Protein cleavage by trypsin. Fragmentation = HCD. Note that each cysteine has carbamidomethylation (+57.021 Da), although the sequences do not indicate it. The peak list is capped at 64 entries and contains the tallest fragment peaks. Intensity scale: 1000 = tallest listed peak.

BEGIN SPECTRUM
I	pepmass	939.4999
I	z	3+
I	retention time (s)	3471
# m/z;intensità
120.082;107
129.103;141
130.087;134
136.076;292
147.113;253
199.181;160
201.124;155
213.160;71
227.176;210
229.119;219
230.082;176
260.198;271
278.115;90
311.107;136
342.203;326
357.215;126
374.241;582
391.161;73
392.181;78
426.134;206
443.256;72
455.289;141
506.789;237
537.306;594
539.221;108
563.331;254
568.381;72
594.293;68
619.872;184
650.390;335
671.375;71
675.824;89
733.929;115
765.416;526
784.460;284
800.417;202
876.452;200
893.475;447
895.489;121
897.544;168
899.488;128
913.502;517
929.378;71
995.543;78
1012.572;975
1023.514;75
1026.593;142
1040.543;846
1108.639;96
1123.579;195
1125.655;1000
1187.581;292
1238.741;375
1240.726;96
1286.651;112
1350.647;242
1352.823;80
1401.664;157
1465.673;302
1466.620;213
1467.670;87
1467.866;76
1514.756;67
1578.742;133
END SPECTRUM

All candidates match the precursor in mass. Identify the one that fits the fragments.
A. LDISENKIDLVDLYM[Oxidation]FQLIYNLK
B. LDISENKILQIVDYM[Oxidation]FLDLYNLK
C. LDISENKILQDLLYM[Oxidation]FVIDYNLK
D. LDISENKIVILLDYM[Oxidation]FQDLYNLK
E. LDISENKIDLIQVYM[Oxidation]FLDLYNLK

Choose D, LDISENKIVILLDYM[Oxidation]FQDLYNLK. Matched b and y ions per candidate: 9 for A, 11 for B, 10 for C, 25 for D and 10 for E.

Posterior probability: 0.99
Fragment assignments: immonium F 120.082; y1-H2O 129.103; y1-NH3 130.087; immonium Y 136.076; y1 147.113; internal-IL-CO 199.181; a2 201.124; internal-IV 213.160; internal-IL 227.176; b2 229.119; y2 260.198; internal-YN 278.115; internal-YM[Oxidation] 311.107; b3 342.203; y3-NH3 357.215; y3 374.241; internal-FQD 391.161; internal-LDY 392.181; internal-DYM[Oxidation] 426.134; internal-ILLD 455.289; b9²⁺ 506.789; y4 537.306; internal-LDYM[Oxidation] 539.221; b10²⁺ 563.331; y9²⁺ 594.293; b11²⁺ 619.872; y5 650.390; y10²⁺ 675.824; b13²⁺ 733.929; y6 765.416; b7 800.417; y7-NH3 876.452; y7 893.475; b8-H2O 895.489; b8 913.502; b9-NH3 995.543; b9 1012.572; y8-NH3 1023.514; y8 1040.543; y9-CH4SO 1123.579; b10 1125.655; y9 1187.581; b11 1238.741; y10-CH4SO 1286.651; y10 1350.647; y11-CH4SO 1401.664; y11 1465.673; y12-CH4SO 1514.756; y12 1578.742